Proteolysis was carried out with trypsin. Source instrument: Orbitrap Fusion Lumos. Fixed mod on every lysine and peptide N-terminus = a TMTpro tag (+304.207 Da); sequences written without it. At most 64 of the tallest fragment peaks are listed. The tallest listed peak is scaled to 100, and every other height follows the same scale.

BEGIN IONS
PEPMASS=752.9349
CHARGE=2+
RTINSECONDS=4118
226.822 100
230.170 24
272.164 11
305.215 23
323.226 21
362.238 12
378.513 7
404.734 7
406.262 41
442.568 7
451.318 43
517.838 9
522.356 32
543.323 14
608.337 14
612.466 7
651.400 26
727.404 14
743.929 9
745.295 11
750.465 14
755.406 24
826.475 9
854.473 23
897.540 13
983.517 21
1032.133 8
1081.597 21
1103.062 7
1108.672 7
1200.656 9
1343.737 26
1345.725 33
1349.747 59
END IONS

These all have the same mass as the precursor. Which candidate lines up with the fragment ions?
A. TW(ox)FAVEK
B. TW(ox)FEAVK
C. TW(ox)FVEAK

C, i.e. TW(ox)FVEAK. Matching the b and y ions to the spectrum gives 6 for A, 6 for B and 10 for C.

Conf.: 90%
What each peak is: 305.215 cleaved tag, 406.262 b1, 451.318 y1, 522.356 y2, 608.337 b2, 651.400 y3, 727.404 a3, 743.929 parent-H2O²⁺, 750.465 y4, 755.406 b3, 826.475 a4, 854.473 b4, 897.540 y5, 983.517 b5, 1081.597 y6-H2O